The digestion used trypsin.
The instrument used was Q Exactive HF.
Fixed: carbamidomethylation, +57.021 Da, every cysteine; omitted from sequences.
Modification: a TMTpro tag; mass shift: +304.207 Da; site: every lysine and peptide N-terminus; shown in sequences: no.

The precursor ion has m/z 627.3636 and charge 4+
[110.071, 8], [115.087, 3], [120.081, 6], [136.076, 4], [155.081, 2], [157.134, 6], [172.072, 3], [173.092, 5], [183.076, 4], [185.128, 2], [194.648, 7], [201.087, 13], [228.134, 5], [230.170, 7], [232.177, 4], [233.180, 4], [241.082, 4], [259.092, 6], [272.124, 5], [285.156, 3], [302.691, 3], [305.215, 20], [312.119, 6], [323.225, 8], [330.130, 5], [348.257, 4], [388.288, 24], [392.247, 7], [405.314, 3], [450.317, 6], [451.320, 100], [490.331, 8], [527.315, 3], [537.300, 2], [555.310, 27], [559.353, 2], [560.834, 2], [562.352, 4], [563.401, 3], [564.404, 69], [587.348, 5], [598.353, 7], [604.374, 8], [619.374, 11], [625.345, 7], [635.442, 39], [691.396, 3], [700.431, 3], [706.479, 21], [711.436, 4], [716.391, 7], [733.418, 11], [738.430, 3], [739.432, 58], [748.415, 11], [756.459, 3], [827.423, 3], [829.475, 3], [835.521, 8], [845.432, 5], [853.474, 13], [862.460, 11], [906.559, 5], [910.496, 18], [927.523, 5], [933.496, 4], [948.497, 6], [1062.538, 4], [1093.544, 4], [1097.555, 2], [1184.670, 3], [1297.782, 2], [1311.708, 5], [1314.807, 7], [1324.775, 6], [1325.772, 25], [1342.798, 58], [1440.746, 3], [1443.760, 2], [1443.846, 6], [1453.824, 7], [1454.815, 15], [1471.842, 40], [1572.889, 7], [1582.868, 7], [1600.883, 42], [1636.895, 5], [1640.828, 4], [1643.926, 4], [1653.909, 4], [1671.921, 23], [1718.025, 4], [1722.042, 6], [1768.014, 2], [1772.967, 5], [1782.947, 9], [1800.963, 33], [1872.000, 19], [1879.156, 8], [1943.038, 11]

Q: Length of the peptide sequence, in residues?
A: The peptide has 15 residues.

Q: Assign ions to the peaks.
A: y1 = 451.320, y2 = 564.404, y3 = 635.442, y4 = 706.479, y5 = 835.521, y6 = 906.559, y11 = 1768.014, b1 = 392.247, b2 = 555.310, b4 = 739.432, b5 = 853.474, b6 = 910.496, b7 = 1342.798, b8 = 1471.842, b9 = 1600.883, b10 = 1671.921, b11 = 1800.963, b12 = 1872.000, b13 = 1943.038, b2-H2O = 537.300, b7-H2O = 1324.775, b7-NH3 = 1325.772, b8-H2O = 1453.824, b8-NH3 = 1454.815, b9-H2O = 1582.868, b10-H2O = 1653.909, b11-H2O = 1782.947, a2 = 527.315, a3 = 598.353, a4 = 711.436, a7 = 1314.807, a8 = 1443.846, a9 = 1572.889, a10 = 1643.926, a11 = 1772.967, internal AL-CO = 157.134, internal NG = 172.072, internal EA-CO = 173.092, internal EA-H2O = 183.076, internal AL = 185.128, internal EA = 201.087, internal LN = 228.134, internal EE-H2O = 241.082, internal EE = 259.092, internal AEA = 272.124, internal LNG = 285.156, internal EEA-H2O = 312.119, internal EEA = 330.130, internal GK = 490.331, internal KE = 562.352, internal NGK = 604.374, internal GKE = 619.374, internal KEE = 691.396, internal NGKE = 733.418, internal GKEE = 748.415, immonium Y = 136.076, cleaved tag = 305.215

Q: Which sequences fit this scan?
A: SYALNGKEEAEAALK - 99%